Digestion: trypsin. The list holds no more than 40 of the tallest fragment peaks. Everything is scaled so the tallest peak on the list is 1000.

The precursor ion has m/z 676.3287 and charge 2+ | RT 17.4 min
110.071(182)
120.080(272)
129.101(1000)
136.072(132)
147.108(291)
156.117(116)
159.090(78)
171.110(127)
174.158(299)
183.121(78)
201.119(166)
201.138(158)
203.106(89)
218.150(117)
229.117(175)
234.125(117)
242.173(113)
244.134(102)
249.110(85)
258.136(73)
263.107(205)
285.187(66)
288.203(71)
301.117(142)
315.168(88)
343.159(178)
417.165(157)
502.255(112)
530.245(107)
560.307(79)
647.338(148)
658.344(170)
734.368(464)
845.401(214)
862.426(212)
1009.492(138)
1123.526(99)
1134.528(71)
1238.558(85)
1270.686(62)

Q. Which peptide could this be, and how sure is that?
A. LDNFQSSLNDAK (99%)

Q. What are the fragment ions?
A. 129.101: y1-H2O, 734.368: y7, 120.080: Imm-F, 845.401: y8-NH3, 862.426: y8, 343.159: b3, 229.117: b2, 647.338: y6, 1009.492: y9, 218.150: y2, 1123.526: y10, 315.168: a3, 1238.558: y11, 560.307: y5, 1134.528: b10